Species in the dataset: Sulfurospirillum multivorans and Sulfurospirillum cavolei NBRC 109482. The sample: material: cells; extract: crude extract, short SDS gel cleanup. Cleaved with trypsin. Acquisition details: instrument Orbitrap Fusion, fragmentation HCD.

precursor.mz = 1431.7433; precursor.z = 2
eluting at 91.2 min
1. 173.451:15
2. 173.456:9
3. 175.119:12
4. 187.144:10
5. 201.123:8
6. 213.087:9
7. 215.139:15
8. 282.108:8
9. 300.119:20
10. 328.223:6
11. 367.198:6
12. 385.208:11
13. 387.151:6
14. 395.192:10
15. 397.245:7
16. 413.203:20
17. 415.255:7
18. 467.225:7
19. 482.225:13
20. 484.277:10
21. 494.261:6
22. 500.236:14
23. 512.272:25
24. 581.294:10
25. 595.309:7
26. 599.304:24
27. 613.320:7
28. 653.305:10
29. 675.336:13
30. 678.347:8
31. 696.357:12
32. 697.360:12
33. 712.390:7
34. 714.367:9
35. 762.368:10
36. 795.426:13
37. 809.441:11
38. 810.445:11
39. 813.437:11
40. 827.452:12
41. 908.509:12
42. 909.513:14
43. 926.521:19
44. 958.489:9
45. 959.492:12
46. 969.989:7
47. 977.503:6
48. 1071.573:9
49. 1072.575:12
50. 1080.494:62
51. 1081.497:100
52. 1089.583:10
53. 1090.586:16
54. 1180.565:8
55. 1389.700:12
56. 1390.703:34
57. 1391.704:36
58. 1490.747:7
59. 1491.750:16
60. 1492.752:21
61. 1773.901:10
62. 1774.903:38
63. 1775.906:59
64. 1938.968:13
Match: TLISPDSLVYPSVTPLVPAC(+57.02)VWYER (confident)
Modifications: carbamidomethylation on C20 | Chemical formula: C133H204N30O38S | Theoretical neutral mass: 2861.4674 Da | Matched intensity: 39% | Bonds covered: 13 of 24 | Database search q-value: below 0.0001 | Organism: Sulfurospirillum multivorans | Measured neutral mass: 2861.472 Da | Stretches of unproven order: T1-L2, P5-S7, P11-V13, P15-V17, P18-V21, Y23-E24
Interpreted peaks: 175.119 (y1); 187.144 (a2); 215.139 (b2); 282.108 (SPD-H2O internal); 300.119 (SPD internal); 328.223 (b3); 385.208 (PSVT internal); 387.151 (SPDS internal); 397.245 (b4-H2O); 413.203 (ISPD internal); 415.255 (b4); 467.225 (y3); 512.272 (PDSLV internal); 653.305 (y4); 675.336 (PDSLVY internal); 696.357 (b7-H2O); 714.367 (b7); 809.441 (b8-H2O); 810.445 (b8-H2O isotope); 827.452 (b8); 908.509 (b9-H2O); 909.513 (b9-H2O isotope); 926.521 (b9); 1071.573 (b10-H2O); 1080.494 (y8); 1089.583 (b10); 1389.700 (y11); 1490.747 (y12); 1773.901 (y15)